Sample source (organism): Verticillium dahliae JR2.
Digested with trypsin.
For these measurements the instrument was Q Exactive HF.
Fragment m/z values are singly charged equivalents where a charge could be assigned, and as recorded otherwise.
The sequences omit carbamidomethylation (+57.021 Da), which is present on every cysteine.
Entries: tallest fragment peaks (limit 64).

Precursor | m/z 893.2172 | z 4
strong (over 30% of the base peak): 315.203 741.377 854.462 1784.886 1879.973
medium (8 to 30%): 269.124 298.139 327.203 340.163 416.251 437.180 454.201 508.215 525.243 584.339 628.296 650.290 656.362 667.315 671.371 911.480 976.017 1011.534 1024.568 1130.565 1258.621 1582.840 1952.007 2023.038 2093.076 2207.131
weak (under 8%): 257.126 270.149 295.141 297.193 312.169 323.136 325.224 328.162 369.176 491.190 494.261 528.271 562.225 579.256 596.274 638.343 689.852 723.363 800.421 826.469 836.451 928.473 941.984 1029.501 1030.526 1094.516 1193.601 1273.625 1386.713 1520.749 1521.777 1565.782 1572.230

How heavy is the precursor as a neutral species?
M = (m/z − 1.00728) × 4 = 3568.840 Da.

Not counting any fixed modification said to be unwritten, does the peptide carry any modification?
Negative.

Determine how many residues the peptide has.
The peptide is 36 residues long.

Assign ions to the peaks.
m/z 1879.973: y18
m/z 315.203: y3
m/z 1582.840: y15
m/z 1024.568: b10
m/z 584.339: y6
m/z 2207.131: y22
m/z 298.139: PAE internal
m/z 327.203: PTK internal
m/z 269.124: PNG internal
m/z 1130.565: y11
m/z 1258.621: y12
m/z 671.371: y7
m/z 911.480: b9
m/z 340.163: PNGA internal
m/z 525.243: PNGANA internal
m/z 2093.076: y21
m/z 976.017: y19++
m/z 1011.534: y20++
m/z 454.201: PNGAN internal
m/z 628.296: PTKEGD internal
m/z 416.251: y4
m/z 325.224: PVK internal
m/z 800.421: y8
m/z 369.176: APAE internal
m/z 257.126: ANA internal
m/z 328.162: ANAA internal
m/z 1386.713: y13
m/z 297.193: y3-H2O
m/z 494.261: PAEPV internal
m/z 928.473: y9

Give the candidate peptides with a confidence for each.
AVPTKEGDILPNGANAAAPAEPVKQTTQESPATPAK - high